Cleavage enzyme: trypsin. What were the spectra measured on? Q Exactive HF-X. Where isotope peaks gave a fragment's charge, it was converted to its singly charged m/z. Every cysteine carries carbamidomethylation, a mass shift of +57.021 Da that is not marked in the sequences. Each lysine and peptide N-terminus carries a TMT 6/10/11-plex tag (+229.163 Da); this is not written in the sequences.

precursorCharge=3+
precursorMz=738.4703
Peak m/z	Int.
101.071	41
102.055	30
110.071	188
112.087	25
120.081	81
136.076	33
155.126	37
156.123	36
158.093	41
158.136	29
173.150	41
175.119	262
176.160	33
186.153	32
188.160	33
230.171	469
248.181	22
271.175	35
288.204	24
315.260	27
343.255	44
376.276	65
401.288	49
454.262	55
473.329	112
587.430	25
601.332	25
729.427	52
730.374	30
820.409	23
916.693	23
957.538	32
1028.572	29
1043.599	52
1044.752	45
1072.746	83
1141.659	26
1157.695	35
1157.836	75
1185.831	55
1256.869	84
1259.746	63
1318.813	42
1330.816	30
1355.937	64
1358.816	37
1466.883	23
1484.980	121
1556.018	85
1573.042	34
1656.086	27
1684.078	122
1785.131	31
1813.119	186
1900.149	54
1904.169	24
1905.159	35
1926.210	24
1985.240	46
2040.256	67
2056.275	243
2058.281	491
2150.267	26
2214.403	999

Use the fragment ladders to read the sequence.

From precursor m/z 738.4703 and charge 3+, the neutral mass comes to 2212.389 Da.

y-ion ladder, read starting at the C-terminus, from H2O plus a proton (19.018):
y1 175.119: +156.101 = R
y2 288.204: +113.085 = L/I
y3 401.288: +113.084 = L/I
y(n) 729.427: +328.139 = a gap (residues unknown)
y(n) 957.538: +228.111 = a gap that fits D + L/I, or E + V, or M + P (order open)
y(n) 1028.572: +71.034 = A
y(n) 1141.659: +113.087 = L/I
Final y -> MH+: 1071.74 = a gap (residues unknown)

b series (read from the N-terminus; start 1.007, a proton):
b1 587.430: +586.423 = K(+229.16) with the terminal +229.16
b3 1072.746: +485.316 = a gap that fits K(+229.16) + Q (order open)
b4 1185.831: +113.085 = L/I
b5 1256.869: +71.038 = A
b6 1355.937: +99.068 = V
b7 1484.980: +129.043 = E
b8 1556.018: +71.038 = A
b9 1684.078: +128.060 = Q
b10 1813.119: +129.041 = E
b11 1926.210: +113.091 = L/I
Taking water and the last b ion from MH+ leaves 269.18 = a gap that fits L/I + R (order open)

These steps get as far as K[gap 485.316]LAVEAQELLR, leaving the gaps open. L is written for L/I.

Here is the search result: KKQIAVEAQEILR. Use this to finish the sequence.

485.316 Da is K[+229.1629]Q, whose residues add up to 485.316.
Whole peptide: calculated 2212.388 Da, measured 2212.389.

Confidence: 99%
Annotation: 230.171 [whole tag], 175.119 [y1], 1813.119 [b10], 1684.078 [b9], 1484.980 [b7], 1556.018 [b8], 1256.869 [b5], 1072.746 [b3], 1157.836 [a4], 1355.937 [b6], 1185.831 [b4], 729.427 [y6], 401.288 [y3], 1044.752 [a3], 158.093 [y1-NH3], 101.071 [Q immonium], 271.175 [y2-NH3], 957.538 [y8], 1785.131 [a10], 102.055 [E immonium], 1028.572 [y9], 1656.086 [a9], 1141.659 [y10], 587.430 [b1], 112.087 [R-NH3 immonium], 1926.210 [b11], 288.204 [y2], 916.693 [a2]